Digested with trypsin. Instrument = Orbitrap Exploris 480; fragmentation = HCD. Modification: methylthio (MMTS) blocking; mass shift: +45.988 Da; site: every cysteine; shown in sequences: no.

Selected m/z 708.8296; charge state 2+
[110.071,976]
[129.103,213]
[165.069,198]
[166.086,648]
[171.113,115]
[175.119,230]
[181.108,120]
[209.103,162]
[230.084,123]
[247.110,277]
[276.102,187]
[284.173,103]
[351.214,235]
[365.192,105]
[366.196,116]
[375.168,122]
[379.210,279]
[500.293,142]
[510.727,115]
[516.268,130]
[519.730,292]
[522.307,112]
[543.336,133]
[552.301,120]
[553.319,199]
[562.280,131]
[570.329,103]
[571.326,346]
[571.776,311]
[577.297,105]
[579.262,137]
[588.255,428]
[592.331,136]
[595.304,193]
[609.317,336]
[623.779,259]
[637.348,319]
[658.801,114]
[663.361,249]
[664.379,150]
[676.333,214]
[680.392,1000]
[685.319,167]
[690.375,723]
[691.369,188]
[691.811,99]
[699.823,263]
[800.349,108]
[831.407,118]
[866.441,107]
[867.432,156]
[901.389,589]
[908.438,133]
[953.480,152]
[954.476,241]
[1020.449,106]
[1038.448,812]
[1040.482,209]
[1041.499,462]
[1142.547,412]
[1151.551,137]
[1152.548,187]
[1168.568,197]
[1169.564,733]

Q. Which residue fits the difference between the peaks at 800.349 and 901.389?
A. The gap comes to 101.040. The residue that fits is threonine (T), residue mass 101.048.

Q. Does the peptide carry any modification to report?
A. None to report.

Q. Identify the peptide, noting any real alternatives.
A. AVAHHTDCTFIR - high, 99%

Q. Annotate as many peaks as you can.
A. imm. H at 110.071; b2 at 171.113; y1 at 175.119; a4 at 351.214; b4 at 379.210; y8-H2O²⁺ at 510.727; b5 at 516.268; y8²⁺ at 519.730; y9-H2O²⁺ at 579.262; y9²⁺ at 588.255; y10²⁺ at 623.779; y5 at 685.319; precursor-H2O²⁺ at 699.823; y6 at 800.349; y7 at 901.389; y8-H2O at 1020.449; y8 at 1038.448

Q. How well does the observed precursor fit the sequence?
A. The error is +0.6 ppm, given a calculated m/z of 708.8292.

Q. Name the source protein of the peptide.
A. 26S proteasome regulatory subunit 8 (Psmc5, P62198), residues 202 to 213.